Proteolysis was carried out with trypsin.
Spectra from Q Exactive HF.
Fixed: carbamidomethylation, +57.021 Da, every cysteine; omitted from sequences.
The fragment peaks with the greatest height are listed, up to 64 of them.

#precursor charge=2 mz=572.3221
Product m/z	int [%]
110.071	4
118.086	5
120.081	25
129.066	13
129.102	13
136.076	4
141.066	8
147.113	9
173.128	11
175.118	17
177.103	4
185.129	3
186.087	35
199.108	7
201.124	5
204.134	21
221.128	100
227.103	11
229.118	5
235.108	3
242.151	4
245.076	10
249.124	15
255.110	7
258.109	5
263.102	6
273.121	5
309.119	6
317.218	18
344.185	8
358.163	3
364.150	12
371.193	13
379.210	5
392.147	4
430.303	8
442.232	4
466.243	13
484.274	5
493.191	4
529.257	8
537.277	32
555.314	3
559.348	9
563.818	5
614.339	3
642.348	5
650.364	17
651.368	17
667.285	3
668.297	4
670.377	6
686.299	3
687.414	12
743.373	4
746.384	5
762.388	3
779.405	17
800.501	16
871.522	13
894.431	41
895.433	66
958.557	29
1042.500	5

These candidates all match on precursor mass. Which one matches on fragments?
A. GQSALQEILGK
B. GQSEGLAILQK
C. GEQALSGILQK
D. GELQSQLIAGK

The answer is GQSALQEILGK, option A.

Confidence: 99%
Fragment assignments: 129.102 y_1-H2O, 147.113 y_1, 186.087 b_2, 204.134 y_2, 255.110 b_3-H2O, 273.121 b_3, 317.218 y_3, 371.193 int(LQE), 430.303 y_4, 442.232 int(ALQE), 484.274 int(LQEI), 559.348 y_5, 563.818 precursor-NH3++, 670.377 y_6-NH3, 687.414 y_6, 800.501 y_7, 871.522 y_8, 958.557 y_9
Another precursor seems to contribute: TFDEIASGFR, charge 2, m/z 571.78; its peaks: 175.118 y_1, 249.124 b_2, 364.150 b_3, 379.210 y_3, 466.243 y_4, 493.191 b_4, 537.277 y_5, 650.364 y_6, 779.405 y_7, 894.431 y_8